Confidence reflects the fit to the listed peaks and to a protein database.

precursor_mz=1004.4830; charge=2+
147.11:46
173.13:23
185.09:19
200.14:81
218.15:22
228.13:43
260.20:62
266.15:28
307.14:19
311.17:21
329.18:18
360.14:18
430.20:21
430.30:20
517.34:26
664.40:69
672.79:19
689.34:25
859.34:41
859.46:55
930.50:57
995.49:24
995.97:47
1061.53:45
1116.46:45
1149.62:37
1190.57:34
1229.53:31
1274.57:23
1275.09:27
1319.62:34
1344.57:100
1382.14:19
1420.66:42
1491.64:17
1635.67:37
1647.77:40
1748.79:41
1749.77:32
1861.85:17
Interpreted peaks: 147.11 (y(1)); 260.20 (y(2)); 430.20 (b(4)); 430.30 (y(4)); 517.34 (y(5)); 664.40 (y(6)); 672.79 (b(13) 2+); 859.34 (b(8)); 995.49 (precursor-H2O 2+); 995.97 (precursor-NH3 2+); 1116.46 (b(11)); 1149.62 (y(11)); 1229.53 (b(12)); 1344.57 (b(13)); 1491.64 (b(14)); 1635.67 (b(16)); 1748.79 (b(17)); 1861.85 (b(18))
Candidate: RSGEGQEDAGELDFSGLLK - 99%
Mods: none; Chemical formula: C84H134N24O33; Error: -1.5 ppm; Matched intensity: 49%; Bonds covered: 10 of 18; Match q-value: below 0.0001; From protein: Myosin-binding protein C, slow-type (Mybpc1, A0A571BEN1); Residues: 164-182; Organism: Mus musculus; Measured neutral mass: 2006.951 Da; Residues whose order the peaks leave open: R1-E4, G5-D8, A9-E11

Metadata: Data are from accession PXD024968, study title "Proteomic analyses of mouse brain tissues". Source organism: Mus musculus. Proteins were cut into peptides with trypsin. Fragment spectra were generated by HCD and measured on Q Exactive HF.